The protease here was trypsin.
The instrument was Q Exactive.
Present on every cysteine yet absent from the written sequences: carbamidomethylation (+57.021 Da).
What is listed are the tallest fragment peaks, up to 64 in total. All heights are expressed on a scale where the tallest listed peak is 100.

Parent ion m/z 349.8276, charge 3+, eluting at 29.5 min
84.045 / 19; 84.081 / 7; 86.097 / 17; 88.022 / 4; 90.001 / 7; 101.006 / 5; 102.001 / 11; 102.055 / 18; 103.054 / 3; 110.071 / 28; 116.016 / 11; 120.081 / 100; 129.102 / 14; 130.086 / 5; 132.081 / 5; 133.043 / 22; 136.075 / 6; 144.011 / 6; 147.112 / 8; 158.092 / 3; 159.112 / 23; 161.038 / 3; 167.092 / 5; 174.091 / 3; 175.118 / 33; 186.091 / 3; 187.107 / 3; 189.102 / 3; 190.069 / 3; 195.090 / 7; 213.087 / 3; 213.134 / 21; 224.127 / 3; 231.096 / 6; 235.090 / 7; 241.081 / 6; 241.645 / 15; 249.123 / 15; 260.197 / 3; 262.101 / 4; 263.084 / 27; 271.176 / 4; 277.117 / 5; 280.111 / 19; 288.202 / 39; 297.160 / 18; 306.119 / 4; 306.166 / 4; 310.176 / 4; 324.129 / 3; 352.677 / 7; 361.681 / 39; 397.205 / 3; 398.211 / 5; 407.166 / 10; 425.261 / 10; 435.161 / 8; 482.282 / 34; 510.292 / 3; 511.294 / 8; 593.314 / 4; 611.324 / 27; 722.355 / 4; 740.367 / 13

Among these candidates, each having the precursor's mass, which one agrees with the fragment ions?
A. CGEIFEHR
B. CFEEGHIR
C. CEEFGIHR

B

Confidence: confident
What each peak is: 84.05 -> imm(E-H2O) | 86.10 -> imm(L/I) | 102.06 -> imm(E) | 110.07 -> imm(H) | 120.08 -> imm(F) | 133.04 -> a1 | 158.09 -> y1-NH3 | 175.12 -> y1 | 213.13 -> y3++ | 241.65 -> y4++ | 249.12 -> FE-CO internal | 271.18 -> y2-NH3 | 277.12 -> FE internal | 280.11 -> a2 | 288.20 -> y2 | 297.16 -> y5-H2O++ | 306.12 -> EGH-H2O internal | 306.17 -> y5++ | 324.13 -> EGH internal | 361.68 -> y6-H2O++ | 425.26 -> y3 | 482.28 -> y4 | 593.31 -> y5-H2O | 611.32 -> y5 | 722.36 -> y6-H2O | 740.37 -> y6